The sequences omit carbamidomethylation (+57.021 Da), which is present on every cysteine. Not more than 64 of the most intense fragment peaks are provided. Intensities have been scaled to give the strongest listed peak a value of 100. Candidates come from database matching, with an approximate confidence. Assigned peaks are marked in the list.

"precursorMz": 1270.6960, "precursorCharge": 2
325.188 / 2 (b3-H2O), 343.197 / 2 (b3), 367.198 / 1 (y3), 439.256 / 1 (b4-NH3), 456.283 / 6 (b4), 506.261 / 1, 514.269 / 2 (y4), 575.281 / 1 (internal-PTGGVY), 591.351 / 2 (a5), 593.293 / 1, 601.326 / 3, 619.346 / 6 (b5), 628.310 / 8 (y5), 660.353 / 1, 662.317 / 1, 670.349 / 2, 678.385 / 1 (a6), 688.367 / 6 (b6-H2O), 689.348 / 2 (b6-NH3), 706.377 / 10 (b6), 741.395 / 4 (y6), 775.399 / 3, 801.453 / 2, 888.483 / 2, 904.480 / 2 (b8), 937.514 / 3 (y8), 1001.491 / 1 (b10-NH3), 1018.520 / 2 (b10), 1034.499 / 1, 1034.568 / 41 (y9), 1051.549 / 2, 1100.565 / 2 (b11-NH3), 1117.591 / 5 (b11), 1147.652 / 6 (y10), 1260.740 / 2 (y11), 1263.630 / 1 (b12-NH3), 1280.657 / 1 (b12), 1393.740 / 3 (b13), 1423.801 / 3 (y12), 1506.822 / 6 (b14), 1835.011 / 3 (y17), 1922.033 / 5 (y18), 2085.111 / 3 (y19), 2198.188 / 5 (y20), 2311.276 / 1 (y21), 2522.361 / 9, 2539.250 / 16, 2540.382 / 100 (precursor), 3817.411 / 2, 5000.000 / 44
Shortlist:
- QTIIYSPTGGVYILPPVINFYGK | possible, 50%
- QTIIYSPTGGVYIIPPVINFYGK | possible, 50%
I/L variants: identical fragment masses.

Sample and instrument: The sample is from Adineta vaga. The sample: material: whole animal soluble protein extract. The proteins underwent trypsin digestion. Acquisition instrument: timsTOF Pro.